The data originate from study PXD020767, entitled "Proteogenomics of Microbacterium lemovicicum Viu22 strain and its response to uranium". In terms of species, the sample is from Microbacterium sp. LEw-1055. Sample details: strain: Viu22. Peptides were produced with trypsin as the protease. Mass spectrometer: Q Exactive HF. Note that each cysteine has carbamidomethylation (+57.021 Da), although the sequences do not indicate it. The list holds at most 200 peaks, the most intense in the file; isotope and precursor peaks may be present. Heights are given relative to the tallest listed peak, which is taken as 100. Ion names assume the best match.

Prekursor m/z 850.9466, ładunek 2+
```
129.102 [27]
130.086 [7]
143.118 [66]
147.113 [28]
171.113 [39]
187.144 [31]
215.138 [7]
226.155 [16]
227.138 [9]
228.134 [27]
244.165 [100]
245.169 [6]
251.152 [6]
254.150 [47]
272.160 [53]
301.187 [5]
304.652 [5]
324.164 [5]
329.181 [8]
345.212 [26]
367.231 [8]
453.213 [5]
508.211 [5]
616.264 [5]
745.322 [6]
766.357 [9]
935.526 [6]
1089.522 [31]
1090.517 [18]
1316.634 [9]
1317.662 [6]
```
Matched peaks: y1 (147.11), y2 (244.17), y3 (345.21), y6 (766.36), y9 (1089.52), y11 (1316.63), b2 (171.11), b3 (272.16), b9 (935.53), y1-H2O (129.10), y1-NH3 (130.09), y2-H2O (226.16), y2-NH3 (227.14), b3-H2O (254.15), b4-H2O (367.23), a2 (143.12), internal IT-CO (187.14), internal IT (215.14), internal IN (228.13), internal SHV (324.16), internal TIN (329.18), y2 isotope (245.17), y9 isotope (1090.52)
Interpretation: GITINISHVEYETPK, 0.99
Mods: none
Theoretical neutral mass: 1699.8781 Da
Intensity explained: 93%
Backbone bonds with an ion: 8 of 14
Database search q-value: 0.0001
Protein match: Elongation factor Tu (tuf, A0A147F023)
Precursor neutral mass: 1699.879 Da